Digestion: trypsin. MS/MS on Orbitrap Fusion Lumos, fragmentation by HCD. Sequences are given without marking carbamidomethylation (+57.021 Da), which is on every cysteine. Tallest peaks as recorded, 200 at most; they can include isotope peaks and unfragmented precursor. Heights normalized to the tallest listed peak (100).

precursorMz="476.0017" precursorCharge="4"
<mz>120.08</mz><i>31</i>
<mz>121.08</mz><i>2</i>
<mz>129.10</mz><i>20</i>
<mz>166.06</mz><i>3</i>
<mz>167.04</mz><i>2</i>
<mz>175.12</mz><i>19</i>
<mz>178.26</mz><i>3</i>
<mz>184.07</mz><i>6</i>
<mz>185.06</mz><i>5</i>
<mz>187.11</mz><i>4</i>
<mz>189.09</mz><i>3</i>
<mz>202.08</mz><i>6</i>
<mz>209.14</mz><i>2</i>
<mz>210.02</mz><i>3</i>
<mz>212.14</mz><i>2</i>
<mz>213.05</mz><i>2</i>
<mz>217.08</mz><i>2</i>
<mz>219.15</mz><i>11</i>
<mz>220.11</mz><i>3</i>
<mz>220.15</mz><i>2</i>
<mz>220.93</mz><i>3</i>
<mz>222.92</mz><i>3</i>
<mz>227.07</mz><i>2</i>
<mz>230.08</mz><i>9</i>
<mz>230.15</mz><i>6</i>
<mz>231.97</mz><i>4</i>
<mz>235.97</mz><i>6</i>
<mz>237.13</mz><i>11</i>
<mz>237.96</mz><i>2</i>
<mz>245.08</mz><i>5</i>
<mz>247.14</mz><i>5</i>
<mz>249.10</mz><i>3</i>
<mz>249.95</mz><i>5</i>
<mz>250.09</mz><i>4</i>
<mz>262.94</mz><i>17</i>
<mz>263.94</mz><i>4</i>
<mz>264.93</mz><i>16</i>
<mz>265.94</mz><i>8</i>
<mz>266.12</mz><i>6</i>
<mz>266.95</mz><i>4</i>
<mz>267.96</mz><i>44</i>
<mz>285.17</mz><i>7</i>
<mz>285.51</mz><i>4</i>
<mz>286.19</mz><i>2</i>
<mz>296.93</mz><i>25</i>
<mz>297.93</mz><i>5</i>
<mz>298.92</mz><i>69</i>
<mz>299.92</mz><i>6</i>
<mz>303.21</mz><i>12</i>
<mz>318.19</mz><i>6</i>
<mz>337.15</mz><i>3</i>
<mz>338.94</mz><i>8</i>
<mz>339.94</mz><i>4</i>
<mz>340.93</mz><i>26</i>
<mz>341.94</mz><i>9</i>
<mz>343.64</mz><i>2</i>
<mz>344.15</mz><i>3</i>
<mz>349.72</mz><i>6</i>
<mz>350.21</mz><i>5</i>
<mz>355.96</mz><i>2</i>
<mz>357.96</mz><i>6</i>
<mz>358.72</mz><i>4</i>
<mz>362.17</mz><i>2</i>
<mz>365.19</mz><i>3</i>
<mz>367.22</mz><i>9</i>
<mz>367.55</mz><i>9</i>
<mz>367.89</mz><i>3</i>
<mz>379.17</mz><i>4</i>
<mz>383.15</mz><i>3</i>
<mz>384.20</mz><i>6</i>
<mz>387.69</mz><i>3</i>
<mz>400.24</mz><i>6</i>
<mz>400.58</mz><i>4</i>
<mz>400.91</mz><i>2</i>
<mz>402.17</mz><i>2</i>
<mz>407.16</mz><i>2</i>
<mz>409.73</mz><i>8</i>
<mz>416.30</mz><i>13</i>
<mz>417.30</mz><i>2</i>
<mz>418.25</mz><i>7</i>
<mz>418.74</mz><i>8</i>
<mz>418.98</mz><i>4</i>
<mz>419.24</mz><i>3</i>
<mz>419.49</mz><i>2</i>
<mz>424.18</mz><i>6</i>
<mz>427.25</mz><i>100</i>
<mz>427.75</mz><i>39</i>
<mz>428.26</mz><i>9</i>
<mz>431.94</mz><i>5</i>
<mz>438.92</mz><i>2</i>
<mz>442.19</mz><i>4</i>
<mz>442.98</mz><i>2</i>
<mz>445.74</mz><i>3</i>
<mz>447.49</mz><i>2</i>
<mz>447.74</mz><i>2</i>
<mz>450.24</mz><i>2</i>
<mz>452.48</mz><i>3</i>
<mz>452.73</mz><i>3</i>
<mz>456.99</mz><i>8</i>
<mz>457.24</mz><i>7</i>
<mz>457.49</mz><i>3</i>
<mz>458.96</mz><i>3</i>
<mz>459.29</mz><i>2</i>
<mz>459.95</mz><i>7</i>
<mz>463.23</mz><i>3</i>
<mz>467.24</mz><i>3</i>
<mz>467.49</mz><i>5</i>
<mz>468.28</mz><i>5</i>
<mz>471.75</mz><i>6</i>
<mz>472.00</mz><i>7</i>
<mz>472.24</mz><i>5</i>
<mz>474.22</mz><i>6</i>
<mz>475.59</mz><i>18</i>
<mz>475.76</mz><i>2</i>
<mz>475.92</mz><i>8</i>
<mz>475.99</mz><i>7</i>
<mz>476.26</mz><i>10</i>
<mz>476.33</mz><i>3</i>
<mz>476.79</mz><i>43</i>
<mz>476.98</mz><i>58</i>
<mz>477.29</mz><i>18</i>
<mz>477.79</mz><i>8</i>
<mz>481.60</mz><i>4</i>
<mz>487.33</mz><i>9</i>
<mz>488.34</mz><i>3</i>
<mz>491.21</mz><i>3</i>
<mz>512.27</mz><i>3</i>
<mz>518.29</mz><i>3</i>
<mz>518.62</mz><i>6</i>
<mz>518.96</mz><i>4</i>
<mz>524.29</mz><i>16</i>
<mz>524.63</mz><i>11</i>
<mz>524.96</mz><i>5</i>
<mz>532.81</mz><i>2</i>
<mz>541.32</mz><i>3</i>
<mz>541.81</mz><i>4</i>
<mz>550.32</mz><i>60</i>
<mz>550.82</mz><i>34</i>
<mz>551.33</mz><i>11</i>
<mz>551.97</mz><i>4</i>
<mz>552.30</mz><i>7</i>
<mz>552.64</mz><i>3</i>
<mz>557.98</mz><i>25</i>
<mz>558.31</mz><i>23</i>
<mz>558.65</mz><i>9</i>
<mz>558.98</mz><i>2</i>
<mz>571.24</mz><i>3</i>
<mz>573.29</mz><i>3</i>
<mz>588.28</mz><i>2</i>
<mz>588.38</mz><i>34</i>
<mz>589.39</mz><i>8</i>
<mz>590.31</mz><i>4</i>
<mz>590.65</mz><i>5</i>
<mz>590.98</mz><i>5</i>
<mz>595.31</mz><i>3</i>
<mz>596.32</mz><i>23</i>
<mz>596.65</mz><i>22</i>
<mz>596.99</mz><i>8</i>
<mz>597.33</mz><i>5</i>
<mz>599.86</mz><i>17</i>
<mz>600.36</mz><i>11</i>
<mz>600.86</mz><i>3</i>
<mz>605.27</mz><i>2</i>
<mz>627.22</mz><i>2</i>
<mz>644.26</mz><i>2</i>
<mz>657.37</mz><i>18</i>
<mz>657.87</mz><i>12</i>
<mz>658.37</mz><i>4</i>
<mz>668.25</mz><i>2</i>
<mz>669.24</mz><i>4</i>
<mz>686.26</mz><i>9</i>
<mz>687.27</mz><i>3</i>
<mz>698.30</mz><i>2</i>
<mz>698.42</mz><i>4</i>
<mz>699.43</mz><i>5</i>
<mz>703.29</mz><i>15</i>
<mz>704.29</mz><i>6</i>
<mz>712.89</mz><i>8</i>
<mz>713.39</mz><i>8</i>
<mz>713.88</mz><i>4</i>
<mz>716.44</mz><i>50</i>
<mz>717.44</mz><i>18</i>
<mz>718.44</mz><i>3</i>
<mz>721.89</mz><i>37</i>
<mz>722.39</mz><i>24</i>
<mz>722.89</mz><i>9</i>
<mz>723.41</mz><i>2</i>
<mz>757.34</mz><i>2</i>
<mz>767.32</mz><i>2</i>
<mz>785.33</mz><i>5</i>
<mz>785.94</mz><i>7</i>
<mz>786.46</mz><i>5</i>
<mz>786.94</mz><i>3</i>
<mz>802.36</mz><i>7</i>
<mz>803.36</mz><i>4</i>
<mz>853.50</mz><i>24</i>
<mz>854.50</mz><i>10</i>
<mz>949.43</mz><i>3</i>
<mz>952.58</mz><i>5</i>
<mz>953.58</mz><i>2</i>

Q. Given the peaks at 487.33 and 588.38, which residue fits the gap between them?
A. The match is threonine (T): gap 101.05, residue mass 101.05.

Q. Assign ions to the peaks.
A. immonium F = 120.08; immonium F iso1 = 121.08; y1+ = 175.12; internal-DT-CO = 189.09; a2+ = 202.08; internal-VH-CO = 209.14; internal-TK-H2O = 212.14; b2-NH3+ = 213.05; internal-DT = 217.08; internal-VF-CO = 219.15; internal-VF-CO iso1 = 220.15; internal-ED-H2O = 227.07; b2+ = 230.08; internal-TK = 230.15; internal-VH = 237.13; internal-ED = 245.08; internal-VF = 247.14; internal-HQ = 266.12; y7+++ = 285.17; y7+++ iso1 = 285.51; y2-NH3+ = 286.19; y2+ = 303.21; y8+++ = 318.19; b6-NH3++ = 343.64; internal-EDV = 344.15; y6-H2O++ = 349.72; y6-NH3++ = 350.21; y6++ = 358.72; internal-DVF = 362.17; internal-VHQ = 365.19; y9+++ = 367.22; y9+++ iso1 = 367.55; y9+++ iso2 = 367.89; internal-FVH = 384.20; y10+++ = 400.24; y10+++ iso1 = 400.58; y10+++ iso2 = 400.91; y3+ = 416.30; y3+ iso1 = 417.30; y7-H2O++ = 418.25; y7-NH3++ = 418.74; y7-NH3++ iso1 = 419.24; y7++ = 427.25; y7++ iso1 = 427.75; y7++ iso2 = 428.26; b4-NH3+ = 442.19; y15++++ = 447.49; y15++++ iso1 = 447.74; parent-NH3++++ = 471.75; parent-NH3++++ iso1 = 472.00; parent-NH3++++ iso2 = 472.24; internal-DTKE = 474.22; y12+++ = 481.60; y4+ = 487.33; y4+ iso1 = 488.34; internal-EDVF = 491.21; y13+++ = 524.29; y13+++ iso1 = 524.63; y13+++ iso2 = 524.96; y9-H2O++ = 541.32; y9-NH3++ = 541.81; y9++ = 550.32; y9++ iso1 = 550.82; y9++ iso2 = 551.33; y14+++ = 557.98; y14+++ iso1 = 558.31; y14+++ iso2 = 558.65; y14+++ iso3 = 558.98; b5-NH3+ = 571.24; y5+ = 588.38; y5+ iso1 = 589.39; y15+++ = 596.32; y15+++ iso1 = 596.65; y15+++ iso2 = 596.99; y10++ = 599.86; y10++ iso1 = 600.36; y10++ iso2 = 600.86; y11++ = 657.37; y11++ iso1 = 657.87; y11++ iso2 = 658.37; b6-NH3+ = 686.26; b6-NH3+ iso1 = 687.27; b6+ = 703.29; b6+ iso1 = 704.29; y12-H2O++ = 712.89; y12-NH3++ = 713.39; y12-NH3++ iso1 = 713.88; y6+ = 716.44; y6+ iso1 = 717.44; y6+ iso2 = 718.44; y12++ = 721.89; y12++ iso1 = 722.39; y12++ iso2 = 722.89; b7-NH3+ = 785.33; y13++ = 785.94; b7+ = 802.36; b7+ iso1 = 803.36; y7+ = 853.50; y7+ iso1 = 854.50; b8+ = 949.43

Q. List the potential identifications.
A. {"NDTKEDVFVHQTAIKR": "99%"}